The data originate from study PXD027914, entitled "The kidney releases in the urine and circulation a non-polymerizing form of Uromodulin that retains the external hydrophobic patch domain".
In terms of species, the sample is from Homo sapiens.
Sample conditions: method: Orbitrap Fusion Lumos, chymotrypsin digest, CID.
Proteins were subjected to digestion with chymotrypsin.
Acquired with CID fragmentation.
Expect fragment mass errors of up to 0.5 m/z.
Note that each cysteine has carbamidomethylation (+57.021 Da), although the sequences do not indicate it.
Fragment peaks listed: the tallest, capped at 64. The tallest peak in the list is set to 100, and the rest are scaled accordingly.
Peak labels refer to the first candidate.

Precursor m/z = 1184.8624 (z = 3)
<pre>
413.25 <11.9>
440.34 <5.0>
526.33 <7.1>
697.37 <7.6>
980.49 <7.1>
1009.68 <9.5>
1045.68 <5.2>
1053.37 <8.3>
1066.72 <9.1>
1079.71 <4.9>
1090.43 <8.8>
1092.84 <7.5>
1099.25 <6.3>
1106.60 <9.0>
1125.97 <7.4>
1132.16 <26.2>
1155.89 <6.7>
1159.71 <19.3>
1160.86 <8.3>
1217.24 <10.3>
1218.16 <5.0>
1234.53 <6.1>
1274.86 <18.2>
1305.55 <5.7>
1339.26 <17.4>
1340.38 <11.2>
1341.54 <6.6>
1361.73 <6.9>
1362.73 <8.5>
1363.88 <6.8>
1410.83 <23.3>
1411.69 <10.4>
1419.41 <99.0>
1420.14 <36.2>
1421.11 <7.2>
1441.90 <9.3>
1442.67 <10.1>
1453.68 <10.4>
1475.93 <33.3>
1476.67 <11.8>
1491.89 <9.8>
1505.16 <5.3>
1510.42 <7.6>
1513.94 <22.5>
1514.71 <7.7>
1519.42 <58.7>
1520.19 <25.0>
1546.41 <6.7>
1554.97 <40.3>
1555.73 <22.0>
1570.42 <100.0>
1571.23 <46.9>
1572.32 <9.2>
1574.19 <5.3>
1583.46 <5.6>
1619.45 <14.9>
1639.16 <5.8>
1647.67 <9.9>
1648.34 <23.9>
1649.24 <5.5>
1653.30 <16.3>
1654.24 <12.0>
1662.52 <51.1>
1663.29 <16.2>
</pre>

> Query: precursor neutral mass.
3551.565 Da, found by subtracting 1.00728 from the m/z and multiplying the difference by 3.

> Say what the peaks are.
413.25 y4 | 526.33 y5 | 440.34 y8++ | 980.49 y9 | 1079.71 y10 | 1441.90 y13 | 1009.68 y18++ | 1274.86 y22++ | 1419.41 y24++ | 1475.93 y25++ | 1519.42 y26++ | 1554.97 y27++ | 1648.34 y29++ | 1099.25 y29+++ | 1155.89 y31+++ | 1234.53 b12 | 1513.94 b27++ | 1570.42 b28++ | 1619.45 b29++ | 1662.52 b30++ | 1410.83 y24-H2O++ | 1546.41 y27-H2O++ | 1639.16 y29-H2O++ | 697.37 b8-H2O | 1505.16 b27-H2O++

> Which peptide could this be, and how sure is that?
SAVGEASICEDDDWSGERFTCTVTHTDLPSPL
Confidence in the match: confident
Lower-ranked matches: none

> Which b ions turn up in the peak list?
b12, b27, b28, b29 and b30.

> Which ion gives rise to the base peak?
The signal at m/z 1570.42 is annotated b28++: the first 28 residues (SAVGEASICEDDDWSGERFTCTVTHTDL), charge 2+.